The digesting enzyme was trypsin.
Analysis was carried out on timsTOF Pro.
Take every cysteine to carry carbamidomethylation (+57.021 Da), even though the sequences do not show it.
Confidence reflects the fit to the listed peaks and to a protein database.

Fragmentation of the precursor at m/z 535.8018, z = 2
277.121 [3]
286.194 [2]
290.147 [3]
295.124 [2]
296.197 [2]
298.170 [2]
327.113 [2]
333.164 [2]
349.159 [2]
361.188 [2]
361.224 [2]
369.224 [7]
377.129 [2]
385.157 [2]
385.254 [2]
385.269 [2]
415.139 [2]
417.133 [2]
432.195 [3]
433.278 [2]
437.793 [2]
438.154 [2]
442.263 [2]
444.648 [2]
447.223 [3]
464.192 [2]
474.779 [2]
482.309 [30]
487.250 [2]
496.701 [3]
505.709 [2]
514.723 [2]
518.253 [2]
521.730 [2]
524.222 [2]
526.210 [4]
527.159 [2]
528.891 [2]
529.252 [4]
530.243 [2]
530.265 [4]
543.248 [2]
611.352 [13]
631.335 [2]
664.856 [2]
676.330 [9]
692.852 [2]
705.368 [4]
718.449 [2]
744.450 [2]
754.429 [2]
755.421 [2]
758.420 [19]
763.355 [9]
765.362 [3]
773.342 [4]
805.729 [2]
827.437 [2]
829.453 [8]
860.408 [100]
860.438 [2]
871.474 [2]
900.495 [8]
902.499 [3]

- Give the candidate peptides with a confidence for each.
  VAAAFEPPLR - near certain, 99%

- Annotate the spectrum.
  {"361.188": "AAAF internal", "385.254": "y3", "482.309": "y4", "611.352": "y5", "758.420": "y6", "829.453": "y7", "900.495": "y8"}

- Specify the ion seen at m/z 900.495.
  m/z 900.495, ion y8, the last 8 residues (AAFEPPLR), charge 1+.

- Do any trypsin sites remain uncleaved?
  None were missed.

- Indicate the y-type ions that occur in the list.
  y3, y4, y5, y6, y7 and y8.